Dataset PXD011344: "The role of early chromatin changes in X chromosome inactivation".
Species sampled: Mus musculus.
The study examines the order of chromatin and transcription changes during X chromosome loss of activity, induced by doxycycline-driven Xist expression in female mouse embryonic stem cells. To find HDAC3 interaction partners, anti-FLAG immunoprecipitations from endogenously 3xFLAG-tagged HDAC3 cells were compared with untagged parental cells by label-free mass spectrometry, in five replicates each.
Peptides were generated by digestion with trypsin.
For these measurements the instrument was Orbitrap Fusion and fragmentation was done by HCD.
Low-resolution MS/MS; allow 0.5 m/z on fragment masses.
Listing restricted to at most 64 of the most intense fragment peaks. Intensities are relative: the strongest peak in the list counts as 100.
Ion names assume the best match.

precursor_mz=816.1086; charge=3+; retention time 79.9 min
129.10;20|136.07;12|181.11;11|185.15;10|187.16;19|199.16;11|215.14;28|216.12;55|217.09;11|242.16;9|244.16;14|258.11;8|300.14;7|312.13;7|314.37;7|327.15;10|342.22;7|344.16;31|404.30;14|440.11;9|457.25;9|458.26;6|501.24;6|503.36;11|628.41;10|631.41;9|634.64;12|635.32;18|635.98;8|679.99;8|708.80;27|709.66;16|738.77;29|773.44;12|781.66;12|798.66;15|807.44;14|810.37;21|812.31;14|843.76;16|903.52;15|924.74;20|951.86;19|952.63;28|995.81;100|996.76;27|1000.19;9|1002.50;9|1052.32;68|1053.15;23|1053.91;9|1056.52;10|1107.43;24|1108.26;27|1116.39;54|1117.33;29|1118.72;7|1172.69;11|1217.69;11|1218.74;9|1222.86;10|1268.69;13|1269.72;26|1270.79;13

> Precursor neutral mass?
The m/z less the proton mass (1.00728), all multiplied by 3, is 2445.304 Da.

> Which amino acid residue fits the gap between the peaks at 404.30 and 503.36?
Taking the difference yields 99.06, in agreement with valine (V), residue mass 99.07.

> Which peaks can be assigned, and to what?
y4 at 404.30, y5 at 503.36, y9 at 1002.50, y11 at 1217.69, y17^3 at 635.32, y18^2 at 995.81, y19^2 at 1052.32, b2 at 216.12, b3 at 344.16, b4 at 457.25, y1-H2O at 129.10, b2-NH3 at 199.16, b3-NH3 at 327.15, y6 or b6 at 631.41, b15^2 or y15^2 at 843.76, b20^2 or y20-H2O^2 at 1107.43, y20^2 or b10 at 1116.39, prec-H2O^3 at 810.37, y11 isotope at 1218.74

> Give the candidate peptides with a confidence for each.
1) SQQLSSELDKLSQELEKVGLSK (99%)